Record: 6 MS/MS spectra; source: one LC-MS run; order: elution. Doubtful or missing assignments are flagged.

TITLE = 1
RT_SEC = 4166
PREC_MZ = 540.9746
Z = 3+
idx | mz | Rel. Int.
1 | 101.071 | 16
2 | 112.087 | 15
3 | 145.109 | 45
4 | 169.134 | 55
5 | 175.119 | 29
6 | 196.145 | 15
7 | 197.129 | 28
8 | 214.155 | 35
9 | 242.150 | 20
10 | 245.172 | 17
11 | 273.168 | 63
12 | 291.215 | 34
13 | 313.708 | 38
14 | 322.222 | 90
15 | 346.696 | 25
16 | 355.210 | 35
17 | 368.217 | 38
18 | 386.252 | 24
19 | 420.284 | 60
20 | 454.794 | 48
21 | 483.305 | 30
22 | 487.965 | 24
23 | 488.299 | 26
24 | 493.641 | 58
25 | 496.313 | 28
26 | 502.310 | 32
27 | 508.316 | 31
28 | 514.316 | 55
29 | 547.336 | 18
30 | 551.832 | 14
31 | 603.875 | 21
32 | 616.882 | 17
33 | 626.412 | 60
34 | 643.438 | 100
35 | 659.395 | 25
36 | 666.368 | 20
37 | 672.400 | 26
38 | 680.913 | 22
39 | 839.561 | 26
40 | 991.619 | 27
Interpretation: (itraq4)-QIQTS(ph)PVPVRK(itraq4), 0.98
Explained intensity: 63%
Bonds covered: 6 of 10
Precursor neutral mass: 1619.902 Da
Residues the ladder does not order: T4-S5, P6-V7, P8-R10
Identified fragments: 291.215 = y1, 643.438 = y4, 322.222 = y4 2+, 839.561 = y6, 420.284 = y6 2+, 273.168 = b1, 386.252 = b2, 514.316 = b3, 626.412 = y4-NH3, 313.708 = y4-NH3 2+, 454.794 = y7-H3PO4 2+, 666.368 = y10-NH3 2+, 245.172 = a1, 508.316 = precursor-H3PO4 3+, 169.134 = internal PV-CO, 197.129 = internal PV, 214.155 = internal IQ-CO, 242.150 = internal IQ, 101.071 = imm Q, 112.087 = imm R-NH3, 145.109 = tag ion

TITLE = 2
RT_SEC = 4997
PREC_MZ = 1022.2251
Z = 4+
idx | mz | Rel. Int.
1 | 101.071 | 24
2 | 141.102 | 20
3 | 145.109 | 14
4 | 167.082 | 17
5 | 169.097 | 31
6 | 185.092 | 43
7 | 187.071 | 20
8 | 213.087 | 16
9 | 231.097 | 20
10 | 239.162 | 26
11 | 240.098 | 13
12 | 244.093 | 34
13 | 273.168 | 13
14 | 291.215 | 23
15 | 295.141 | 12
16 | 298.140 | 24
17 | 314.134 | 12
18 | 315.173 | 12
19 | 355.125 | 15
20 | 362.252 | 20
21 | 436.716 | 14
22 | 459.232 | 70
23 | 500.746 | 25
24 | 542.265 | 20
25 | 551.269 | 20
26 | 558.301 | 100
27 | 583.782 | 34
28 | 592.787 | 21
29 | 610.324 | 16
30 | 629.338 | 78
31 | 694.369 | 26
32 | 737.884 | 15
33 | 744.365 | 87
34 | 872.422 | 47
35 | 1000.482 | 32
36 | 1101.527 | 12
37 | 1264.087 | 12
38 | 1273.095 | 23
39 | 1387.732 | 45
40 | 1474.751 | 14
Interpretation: (itraq4)-QADVADQQTTELPAENGETENQSPAS(ph)EEEK(itraq4)EAK(itraq4), 0.90
Explained intensity: 77%
Bonds covered: 10 of 32
Protein match: Non-histone chromosomal protein HMG-14 (Hmgn1, P18608)
Precursor neutral mass: 4084.871 Da
Residues the ladder does not order: A2-D3, T10-E31
Identified fragments: 291.215 = y1, 362.252 = y2, 273.168 = b1, 459.232 = b3, 558.301 = b4, 629.338 = b5, 744.365 = b6, 872.422 = b7, 1000.482 = b8, 1101.527 = b9, 610.324 = y8-H3PO4 2+, 1387.732 = y10-H3PO4, 694.369 = y10-H3PO4 2+, 1474.751 = y11-H3PO4, 737.884 = y11-H3PO4 2+, 141.102 = internal PA-CO, 167.082 = internal SP-H2O, 169.097 = internal PA, 185.092 = internal SP, 187.071 = internal AD, 213.087 = internal TE-H2O, 231.097 = internal TE, 244.093 = internal DQ, 298.140 = internal PAE, 101.071 = imm Q, 145.109 = tag ion

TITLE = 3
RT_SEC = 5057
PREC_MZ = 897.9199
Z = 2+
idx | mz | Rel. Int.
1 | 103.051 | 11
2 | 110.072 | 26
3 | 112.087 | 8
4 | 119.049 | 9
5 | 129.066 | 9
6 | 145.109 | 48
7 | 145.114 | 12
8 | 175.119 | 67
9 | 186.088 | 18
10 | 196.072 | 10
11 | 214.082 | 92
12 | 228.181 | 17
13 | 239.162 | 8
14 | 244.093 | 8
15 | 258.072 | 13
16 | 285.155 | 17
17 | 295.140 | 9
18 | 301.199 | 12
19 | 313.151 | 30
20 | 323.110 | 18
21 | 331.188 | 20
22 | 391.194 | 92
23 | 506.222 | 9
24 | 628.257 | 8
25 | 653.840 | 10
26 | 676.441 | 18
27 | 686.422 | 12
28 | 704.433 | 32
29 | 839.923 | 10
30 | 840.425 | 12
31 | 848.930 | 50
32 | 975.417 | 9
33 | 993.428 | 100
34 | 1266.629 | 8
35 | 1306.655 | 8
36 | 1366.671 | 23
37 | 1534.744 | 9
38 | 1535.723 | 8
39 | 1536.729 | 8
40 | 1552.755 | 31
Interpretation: (itraq4)-WTK(itraq4)PSSFS(ph)DSER, 0.35; else (itraq4)-WTK(itraq4)PSS(ph)FSDSER, 0.30; else (itraq4)-WTK(itraq4)PS(ph)SFSDSER, 0.25
Too few site-determining ions to place the modification firmly.
Protein match: LEM domain-containing protein 2 (Lemd2, Q6DVA0)
Precursor neutral mass: 1793.825 Da
Identified fragments (top candidate): 175.119 = y1, 391.194 = y3, 506.222 = y4, 331.188 = b1, 704.433 = b3, 993.428 = y9-H3PO4, 1366.671 = y11-H3PO4, 686.422 = b3-H2O, 1306.655 = b9-H3PO4, 653.840 = b9-H3PO4 2+, 676.441 = a3, 848.930 = precursor-H3PO4 2+, 112.087 = imm R-NH3, 145.109 = tag ion

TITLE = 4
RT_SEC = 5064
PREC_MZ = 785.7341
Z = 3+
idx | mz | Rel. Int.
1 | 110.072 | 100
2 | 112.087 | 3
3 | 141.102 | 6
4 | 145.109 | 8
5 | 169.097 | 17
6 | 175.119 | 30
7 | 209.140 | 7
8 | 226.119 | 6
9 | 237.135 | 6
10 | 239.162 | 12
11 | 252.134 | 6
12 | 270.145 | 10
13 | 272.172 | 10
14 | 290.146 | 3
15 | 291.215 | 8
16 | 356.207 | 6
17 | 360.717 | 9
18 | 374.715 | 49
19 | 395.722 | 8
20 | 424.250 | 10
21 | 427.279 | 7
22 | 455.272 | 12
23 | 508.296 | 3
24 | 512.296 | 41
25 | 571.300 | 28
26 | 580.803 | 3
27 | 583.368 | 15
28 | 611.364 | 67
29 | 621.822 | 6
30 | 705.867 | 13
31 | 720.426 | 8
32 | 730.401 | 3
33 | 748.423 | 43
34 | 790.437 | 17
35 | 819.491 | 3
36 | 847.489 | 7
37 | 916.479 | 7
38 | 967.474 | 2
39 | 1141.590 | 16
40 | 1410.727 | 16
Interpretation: (itraq4)-GPGVGVHVPATPQGS(ph)PMK(itraq4)DR, 0.99
Explained intensity: 92%
Bonds covered: 10 of 19
Protein match: Tubulin-specific chaperone cofactor E-like protein (Tbcel, Q8C5W3)
Precursor neutral mass: 2354.180 Da
Residues the ladder does not order: G1-G3, P9-A10, T11-S15, P16-K18
Identified fragments: 175.119 = y1, 290.146 = y2, 790.437 = y5, 395.722 = y5 2+, 356.207 = b3, 455.272 = b4, 512.296 = b5, 611.364 = b6, 748.423 = b7, 374.715 = b7 2+, 847.489 = b8, 424.250 = b8 2+, 508.296 = b10 2+, 916.479 = y7-H3PO4, 1141.590 = y9-H3PO4, 571.300 = y9-H3PO4 2+, 621.822 = y10-H3PO4 2+, 1410.727 = y12-H3PO4, 705.867 = y12-H3PO4 2+, 427.279 = a4, 583.368 = a6, 720.426 = a7, 819.491 = a8, 141.102 = internal PA-CO, 169.097 = internal PA, 209.140 = internal VH-CO, 226.119 = internal PQ, 237.135 = internal VH, 252.134 = internal PAT-H2O, 270.145 = internal PAT, 110.072 = imm H, 112.087 = imm R-NH3, 145.109 = tag ion

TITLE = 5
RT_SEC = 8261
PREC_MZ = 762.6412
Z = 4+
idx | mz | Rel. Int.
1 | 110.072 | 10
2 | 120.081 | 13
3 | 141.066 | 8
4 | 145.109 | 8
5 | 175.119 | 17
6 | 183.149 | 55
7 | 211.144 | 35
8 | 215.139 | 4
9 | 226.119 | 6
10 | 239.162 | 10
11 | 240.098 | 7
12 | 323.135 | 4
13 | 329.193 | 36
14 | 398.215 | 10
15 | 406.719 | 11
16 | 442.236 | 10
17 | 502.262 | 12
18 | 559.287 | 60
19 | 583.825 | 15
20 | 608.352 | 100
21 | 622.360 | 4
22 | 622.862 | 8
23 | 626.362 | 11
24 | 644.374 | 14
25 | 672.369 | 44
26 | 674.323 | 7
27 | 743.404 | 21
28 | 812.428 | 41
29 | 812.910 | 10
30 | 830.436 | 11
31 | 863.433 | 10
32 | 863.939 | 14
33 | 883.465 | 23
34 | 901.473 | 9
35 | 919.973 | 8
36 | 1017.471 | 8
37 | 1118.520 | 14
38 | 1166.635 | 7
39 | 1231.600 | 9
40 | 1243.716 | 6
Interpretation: (itraq4)-DLEGLASAPIITGSQADGGK(itraq4)GDPLS(ph)PGR, 0.99
Explained intensity: 80%
Bonds covered: 8 of 27
Protein match: Mediator of DNA damage checkpoint protein 1 (Mdc1, Q5PSV9)
Precursor neutral mass: 3046.536 Da
Residues the ladder does not order: D1-E3, P9-S25, P26-G27
Identified fragments: 175.119 = y1, 329.193 = y3, 502.262 = b3, 559.287 = b4, 672.369 = b5, 743.404 = b6, 830.436 = b7, 901.473 = b8, 398.215 = y4-H3PO4, 608.352 = y6-H3PO4, 1166.635 = y11-H3PO4, 583.825 = y11-H3PO4 2+, 812.910 = y16-H3PO4 2+, 863.433 = y17-H3PO4 2+, 919.973 = y18-H3PO4 2+, 812.428 = b7-H2O, 883.465 = b8-H2O, 644.374 = a5, 183.149 = internal PI-CO, 211.144 = internal PI, 215.139 = internal IT, 145.109 = tag ion, 863.939 = y17-H3PO4 2+ isotope

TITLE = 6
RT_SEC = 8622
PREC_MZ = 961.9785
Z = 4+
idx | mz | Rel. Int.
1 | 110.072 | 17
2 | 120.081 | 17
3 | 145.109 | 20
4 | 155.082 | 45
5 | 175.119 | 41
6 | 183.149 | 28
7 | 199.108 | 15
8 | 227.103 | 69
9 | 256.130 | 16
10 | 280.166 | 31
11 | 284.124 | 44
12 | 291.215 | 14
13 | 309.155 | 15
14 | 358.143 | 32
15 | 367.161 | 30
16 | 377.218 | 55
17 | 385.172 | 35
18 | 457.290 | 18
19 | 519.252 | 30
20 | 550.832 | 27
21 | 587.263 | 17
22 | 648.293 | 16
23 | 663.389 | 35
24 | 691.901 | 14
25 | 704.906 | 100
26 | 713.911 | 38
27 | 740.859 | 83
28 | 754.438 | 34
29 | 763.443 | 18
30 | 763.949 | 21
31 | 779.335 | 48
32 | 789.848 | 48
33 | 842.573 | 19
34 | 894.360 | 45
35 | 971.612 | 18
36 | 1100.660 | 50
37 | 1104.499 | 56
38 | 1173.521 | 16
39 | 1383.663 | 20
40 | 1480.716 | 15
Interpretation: (itraq4)-LQALK(itraq4)EEPQTVPEMPGETPPLS(ph)PIDMESQER, 0.90
Explained intensity: 82%
Bonds covered: 14 of 30
Protein match: Transcription factor Jun (Jun, P05627)
Precursor neutral mass: 3843.885 Da
Residues the ladder does not order: L1-A3, L4-K5, P8-Q9, P12-T18, P19-S22, P23-I24, S28-E30
Identified fragments: 175.119 = y1, 519.252 = y4, 648.293 = y5, 779.335 = y6, 894.360 = y7, 1104.499 = y9, 789.848 = y13 2+, 457.290 = b3, 842.573 = b5, 971.612 = b6, 1100.660 = b7, 550.832 = b7 2+, 663.389 = b9 2+, 713.911 = b10 2+, 763.443 = b11 2+, 1173.521 = y10-H3PO4, 587.263 = y10-H3PO4 2+, 1383.663 = y12-H3PO4, 1480.716 = y13-H3PO4, 740.859 = y13-H3PO4 2+, 704.906 = b10-H2O 2+, 754.438 = b11-H2O 2+, 155.082 = internal PG, 199.108 = internal TP, 227.103 = internal EP, 284.124 = internal PGE, 358.143 = internal PEM, 385.172 = internal PGET, 145.109 = tag ion, 763.949 = b11 2+ isotope

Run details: Source organism: Mus musculus. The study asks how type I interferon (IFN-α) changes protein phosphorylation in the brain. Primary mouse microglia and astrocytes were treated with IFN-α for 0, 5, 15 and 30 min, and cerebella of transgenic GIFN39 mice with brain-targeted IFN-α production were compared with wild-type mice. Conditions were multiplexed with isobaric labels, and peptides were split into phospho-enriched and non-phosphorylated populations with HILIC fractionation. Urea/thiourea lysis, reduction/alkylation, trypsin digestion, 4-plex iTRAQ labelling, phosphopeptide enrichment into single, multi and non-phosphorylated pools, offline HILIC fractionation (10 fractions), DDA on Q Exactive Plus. Sample details: material: primary astrocytes; extract: singly phosphorylated peptides; fraction: 2. The peptides result from digestion with trypsin.